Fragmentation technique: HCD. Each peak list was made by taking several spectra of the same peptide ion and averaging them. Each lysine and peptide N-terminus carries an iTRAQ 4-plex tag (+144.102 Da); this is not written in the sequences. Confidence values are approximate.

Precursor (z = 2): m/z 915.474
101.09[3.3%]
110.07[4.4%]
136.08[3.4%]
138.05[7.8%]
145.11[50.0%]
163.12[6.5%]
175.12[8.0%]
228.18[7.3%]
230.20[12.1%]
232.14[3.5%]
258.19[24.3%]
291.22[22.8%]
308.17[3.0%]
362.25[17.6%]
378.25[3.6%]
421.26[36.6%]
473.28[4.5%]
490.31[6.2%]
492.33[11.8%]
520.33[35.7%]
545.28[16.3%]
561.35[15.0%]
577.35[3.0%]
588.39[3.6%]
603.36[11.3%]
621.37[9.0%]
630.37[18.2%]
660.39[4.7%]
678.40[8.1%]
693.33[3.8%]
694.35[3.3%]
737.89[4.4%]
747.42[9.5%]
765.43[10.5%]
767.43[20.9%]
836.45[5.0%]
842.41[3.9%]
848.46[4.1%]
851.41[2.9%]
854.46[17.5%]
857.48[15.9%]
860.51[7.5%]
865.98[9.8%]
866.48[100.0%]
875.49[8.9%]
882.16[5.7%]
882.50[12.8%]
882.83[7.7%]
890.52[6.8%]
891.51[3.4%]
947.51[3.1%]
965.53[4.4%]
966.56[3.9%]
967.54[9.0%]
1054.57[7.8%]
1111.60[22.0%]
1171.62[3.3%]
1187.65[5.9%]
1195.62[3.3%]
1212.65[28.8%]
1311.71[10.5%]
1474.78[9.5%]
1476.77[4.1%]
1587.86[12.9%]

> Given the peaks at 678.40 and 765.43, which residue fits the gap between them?
A difference of 87.03 is observed; it matches serine (S), residue mass 87.03.

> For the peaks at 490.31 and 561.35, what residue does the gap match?
The difference is 71.04, which corresponds to alanine (A), residue mass 71.04.

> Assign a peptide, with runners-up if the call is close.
{"IYVTGSLSHS[Phospho]AQAK": 0.99}

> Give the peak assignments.
291.22: y1 +K | 362.25: y2 +A | 490.31: y3 +Q | 561.35: y4 +A | 258.19: b1 +I | 421.26: b2 +Y | 520.33: b3 +V | 621.37: b4 +T | 678.40: b5 +G | 765.43: b6 +S | 473.28: y3-NH3 | 630.37: y5-H3PO4 | 767.43: y6-H3PO4 | 854.46: y7-H3PO4 | 967.54: y8-H3PO4 | 1054.57: y9-H3PO4 | 1111.60: y10-H3PO4 | 1212.65: y11-H3PO4 | 1311.71: y12-H3PO4 | 1474.78: y13-H3PO4 | 737.89: y13-H3PO4 2+ | 603.36: b4-H2O | 660.39: b5-H2O | 747.42: b6-H2O | 860.51: b7-H2O | 1171.62: b10-H3PO4 | 230.20: a1 | 492.33: a3 | 110.07: imm. H | 136.08: imm. Y | 145.11: tag ion